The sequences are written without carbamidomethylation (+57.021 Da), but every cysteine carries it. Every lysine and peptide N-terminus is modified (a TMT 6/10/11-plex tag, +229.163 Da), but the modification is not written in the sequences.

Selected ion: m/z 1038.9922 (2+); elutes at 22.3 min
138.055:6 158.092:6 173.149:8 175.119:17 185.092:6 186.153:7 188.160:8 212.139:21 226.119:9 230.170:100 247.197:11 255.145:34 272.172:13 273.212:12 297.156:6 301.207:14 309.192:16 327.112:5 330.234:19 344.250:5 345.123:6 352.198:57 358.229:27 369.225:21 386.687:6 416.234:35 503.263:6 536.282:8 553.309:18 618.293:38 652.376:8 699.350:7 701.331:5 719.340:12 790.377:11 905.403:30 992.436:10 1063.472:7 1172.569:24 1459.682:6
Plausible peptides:
  ADSDTADSACTTVPSPPR - 0.99
Mods: only the fixed ones; Formula: C81[13C]4H138N23[15N]O34S; Matched intensity: 75%; Protein match: Ephrin type-B receptor 3 (Ephb3, A6JS76); Position in protein: 319-336; Order not shown by the fragments: C10-T12, P14-S15
Fragment assignments:
mz,ion
175.119,y1+
272.172,y2+
369.225,y3+
553.309,y5+
652.376,y6+
1172.569,y11+
1459.682,y14+
301.207,b1+
416.234,b2+
503.263,b3+
618.293,b4+
719.340,b5+
790.377,b6+
905.403,b7+
992.436,b8+
1063.472,b9+
158.092,y1-NH3+
255.145,y2-NH3+
352.198,y3-NH3+
536.282,y5-NH3+
701.331,b5-H2O+
273.212,a1+
185.092,PS internal
230.170,tag ion

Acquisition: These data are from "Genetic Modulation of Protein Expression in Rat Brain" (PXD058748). The sample was obtained from Rattus norvegicus. Proteolytic enzyme: trypsin. How were the spectra acquired? On Orbitrap Fusion, using HCD.